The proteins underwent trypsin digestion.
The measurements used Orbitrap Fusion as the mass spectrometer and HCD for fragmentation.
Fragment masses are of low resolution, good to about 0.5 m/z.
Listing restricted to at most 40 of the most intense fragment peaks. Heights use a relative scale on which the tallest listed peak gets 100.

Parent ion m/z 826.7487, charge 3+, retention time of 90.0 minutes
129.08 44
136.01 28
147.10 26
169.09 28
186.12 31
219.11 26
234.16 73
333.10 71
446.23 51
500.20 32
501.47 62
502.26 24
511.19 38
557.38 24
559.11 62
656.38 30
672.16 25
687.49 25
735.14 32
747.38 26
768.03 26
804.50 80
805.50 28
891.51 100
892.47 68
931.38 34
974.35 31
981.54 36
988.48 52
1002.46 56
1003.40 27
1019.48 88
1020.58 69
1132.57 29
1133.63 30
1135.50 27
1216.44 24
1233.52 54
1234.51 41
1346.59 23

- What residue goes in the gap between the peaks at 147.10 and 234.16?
  The gap comes to 87.06. The residue that fits is serine (S), residue mass 87.03.

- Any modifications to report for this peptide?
  None.

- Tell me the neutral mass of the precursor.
  From (m/z − 1.00728) × 3 we get 2477.224 Da.

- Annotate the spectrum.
  147.10 y1
234.16 y2
333.10 y3
446.23 y4
747.38 y7
804.50 y8
891.51 y9
1019.48 y10
1132.57 y11
186.12 b2
656.38 b7
974.35 b10
1233.52 b13
1346.59 b14
129.08 y1-18
1002.46 y10-17
169.09 b2-17
511.19 b6-17
1216.44 b13-17
672.16 y13-18^2+ or y13-17^2+
805.50 y8 iso1
892.47 y9 iso1
1003.40 y10-17 iso1
1020.58 y10 iso1
1234.51 b13 iso1

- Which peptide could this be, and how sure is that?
  ANADGVQGNFSGDLLQSGGMLIVSK
P(correct): 0.99

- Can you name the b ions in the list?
  b2, b7, b10, b13 and b14.

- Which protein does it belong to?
  Prostamide/prostaglandin F synthase (prxl2b, Q6AZG8), residues 129 to 153.

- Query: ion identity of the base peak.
  The signal at m/z 891.51 is annotated y9: the last 9 residues (SGGMLIVSK), charge 1+.

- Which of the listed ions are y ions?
  y1, y2, y3, y4, y7, y8, y9, y10 and y11.